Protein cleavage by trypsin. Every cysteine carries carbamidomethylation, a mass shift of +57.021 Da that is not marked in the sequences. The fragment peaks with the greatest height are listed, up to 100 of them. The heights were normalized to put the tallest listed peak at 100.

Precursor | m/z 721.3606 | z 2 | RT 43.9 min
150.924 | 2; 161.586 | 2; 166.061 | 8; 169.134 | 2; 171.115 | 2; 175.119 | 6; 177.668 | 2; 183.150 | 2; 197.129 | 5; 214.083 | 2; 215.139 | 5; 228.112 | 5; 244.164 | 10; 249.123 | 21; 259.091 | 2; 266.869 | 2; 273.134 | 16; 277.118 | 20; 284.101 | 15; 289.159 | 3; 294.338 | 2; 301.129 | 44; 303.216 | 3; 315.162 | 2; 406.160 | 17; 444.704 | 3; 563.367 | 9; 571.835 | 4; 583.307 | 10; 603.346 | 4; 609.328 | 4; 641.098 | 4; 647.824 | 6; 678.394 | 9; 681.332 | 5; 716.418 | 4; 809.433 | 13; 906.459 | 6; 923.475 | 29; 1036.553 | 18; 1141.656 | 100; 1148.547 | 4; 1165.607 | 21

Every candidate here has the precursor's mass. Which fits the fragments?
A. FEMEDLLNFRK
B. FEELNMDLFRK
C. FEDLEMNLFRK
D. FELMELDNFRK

(B)
A count of matched b and y ions gives 5 for A, 11 for B, 6 for C and 5 for D.

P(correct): 99%
Assignments: 249.123 a2, 259.091 EE internal, 277.118 b2, 303.216 y2, 406.160 b3, 563.367 y4, 583.307 y9++, 647.824 y10++, 678.394 y5, 809.433 y6, 906.459 y7-NH3, 923.475 y7, 1036.553 y8, 1165.607 y9